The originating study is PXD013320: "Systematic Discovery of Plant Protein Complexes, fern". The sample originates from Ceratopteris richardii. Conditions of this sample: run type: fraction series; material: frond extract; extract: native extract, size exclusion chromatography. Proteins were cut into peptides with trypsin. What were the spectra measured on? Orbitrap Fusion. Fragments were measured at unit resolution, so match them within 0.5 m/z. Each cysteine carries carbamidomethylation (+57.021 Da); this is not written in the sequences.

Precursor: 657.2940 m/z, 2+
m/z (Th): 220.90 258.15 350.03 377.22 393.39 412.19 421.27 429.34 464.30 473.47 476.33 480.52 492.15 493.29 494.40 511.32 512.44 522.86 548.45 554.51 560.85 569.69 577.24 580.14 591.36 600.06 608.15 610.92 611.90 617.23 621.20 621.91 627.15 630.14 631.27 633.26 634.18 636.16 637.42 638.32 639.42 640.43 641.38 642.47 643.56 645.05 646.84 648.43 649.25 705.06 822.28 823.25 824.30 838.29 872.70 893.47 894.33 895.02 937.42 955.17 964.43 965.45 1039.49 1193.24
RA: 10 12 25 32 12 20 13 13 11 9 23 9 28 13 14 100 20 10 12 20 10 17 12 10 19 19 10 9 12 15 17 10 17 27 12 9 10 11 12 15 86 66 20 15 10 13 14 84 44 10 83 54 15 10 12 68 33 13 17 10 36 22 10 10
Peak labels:
| m/z | ion |
|---|---|
| 377.22 | y3 +TTR |
| 476.33 | y4 +V |
| 591.36 | y5 +D |
| 822.28 | y7 +CA |
| 893.47 | y8 +A |
| 964.43 | y9 +A |
| 350.03 | b3 +YGE |
| 421.27 | b4 +A |
| 492.15 | b5 +A |
| 838.29 | b8 +CAD |
| 937.42 | b9 +V |
| 258.15 | y2-H2O |
| 634.18 | b6-H2O |
| 464.30 | a5 |
| 648.43 | parent-H2O^2 |
| 823.25 | y7 13C |
| 894.33 | y8 13C |
| 965.45 | y9 13C |
Plausible peptides:
* YGEAACADVTTR | confident
Modifications: only the fixed ones
Mass error: +1.3 ppm
Explained intensity: 40%
Protein: Ferredoxin--nitrite reductase, chloroplastic (KP509_19G051000, A0A8T2SM98)
Taxon: Ceratopteris richardii
Precursor neutral mass: 1312.573 Da